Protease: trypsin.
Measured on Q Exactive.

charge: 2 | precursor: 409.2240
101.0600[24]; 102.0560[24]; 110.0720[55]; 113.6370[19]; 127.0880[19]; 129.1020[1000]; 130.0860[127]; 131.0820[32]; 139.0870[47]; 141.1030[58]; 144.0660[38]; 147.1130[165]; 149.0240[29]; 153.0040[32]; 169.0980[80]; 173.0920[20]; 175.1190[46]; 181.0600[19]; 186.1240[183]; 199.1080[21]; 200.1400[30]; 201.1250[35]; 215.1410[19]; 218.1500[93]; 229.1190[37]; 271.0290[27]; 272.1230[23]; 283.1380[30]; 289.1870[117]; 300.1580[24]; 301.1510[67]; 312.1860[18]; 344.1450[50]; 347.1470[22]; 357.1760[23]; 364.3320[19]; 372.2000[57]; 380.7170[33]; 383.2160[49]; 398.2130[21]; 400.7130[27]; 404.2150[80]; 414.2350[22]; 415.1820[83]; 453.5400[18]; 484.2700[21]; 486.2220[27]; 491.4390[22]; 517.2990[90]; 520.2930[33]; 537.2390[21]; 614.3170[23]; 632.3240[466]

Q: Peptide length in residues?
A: 8 residues.

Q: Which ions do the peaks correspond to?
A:
147.1130: y1
218.1500: y2
289.1870: y3
404.2150: y4
517.2990: y5
632.3240: y6
380.7170: y7^2+
186.1240: b2
301.1510: b3
414.2350: b4
129.1020: y1-18
130.0860: y1-17
200.1400: y2-18
201.1250: y2-17
614.3170: y6-18
372.2000: y7-17^2+
169.0980: b2-17
283.1380: b3-18
199.1080: b4-17^2+
400.7130: p-17^2+
229.1190: int(DL)
300.1580: int(LDA)
344.1450: int(DLD)
415.1820: int(DLDA)

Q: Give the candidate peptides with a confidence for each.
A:
#1 GKDLDAAK, probability 0.99

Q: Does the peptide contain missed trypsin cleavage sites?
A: 1 left uncut: after K2.

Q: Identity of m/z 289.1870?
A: m/z 289.1870 is labelled y3, which refers to the last 3 residues (AAK), charge 1+.

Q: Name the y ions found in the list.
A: y1, y2, y3, y4, y5, y6 and y7.